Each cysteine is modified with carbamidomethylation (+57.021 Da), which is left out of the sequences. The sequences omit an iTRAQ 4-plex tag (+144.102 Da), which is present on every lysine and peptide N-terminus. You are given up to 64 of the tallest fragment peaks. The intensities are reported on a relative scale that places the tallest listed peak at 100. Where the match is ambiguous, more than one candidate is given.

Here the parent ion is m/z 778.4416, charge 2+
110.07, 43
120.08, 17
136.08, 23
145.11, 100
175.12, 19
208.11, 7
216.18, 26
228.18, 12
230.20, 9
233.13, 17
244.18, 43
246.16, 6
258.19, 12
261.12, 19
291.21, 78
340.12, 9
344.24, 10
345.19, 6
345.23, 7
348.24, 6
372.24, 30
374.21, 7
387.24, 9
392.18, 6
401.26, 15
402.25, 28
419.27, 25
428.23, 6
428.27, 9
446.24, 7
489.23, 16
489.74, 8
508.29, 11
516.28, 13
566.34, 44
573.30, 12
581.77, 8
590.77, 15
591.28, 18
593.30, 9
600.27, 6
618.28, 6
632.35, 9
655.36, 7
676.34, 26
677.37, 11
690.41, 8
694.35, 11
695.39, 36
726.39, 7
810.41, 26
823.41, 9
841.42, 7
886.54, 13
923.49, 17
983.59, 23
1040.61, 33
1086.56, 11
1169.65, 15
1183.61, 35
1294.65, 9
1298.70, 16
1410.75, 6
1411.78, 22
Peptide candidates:
1. LEEGPPVTTVLTR (secure)
Molecular formula: C66[13C]3H118N17[15N]O22 | Calculated monoisotopic mass: 1554.8739 Da | Mass error: -3.4 ppm | Matched intensity: 25% | Bond coverage: 7 of 12 | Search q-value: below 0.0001 | From protein: Pyruvate dehydrogenase E1 component subunit alpha, somatic form, mitochondrial (Pdha1, P35486) | Organism: Mus musculus | Precursor neutral mass: 1554.869 Da | Order taken from the database: P6-V7, T8-T12
Fragment assignments: intact tag (145.11); y1 (175.12); a1 (230.20); b1 (258.19); b2 (387.24); b3 (516.28); b4 (573.30); y6 (690.41); y8 (886.54); y9 (983.59); y10 (1040.61); y11 (1169.65); y12 (1298.70)

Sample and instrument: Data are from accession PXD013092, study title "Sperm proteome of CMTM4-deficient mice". The sample comes from Mus musculus. Recorded for this sample: material: sperm; itraq mix: Cmtm4 knockout and wild type. Protease: trypsin. For these measurements the instrument was Q Exactive.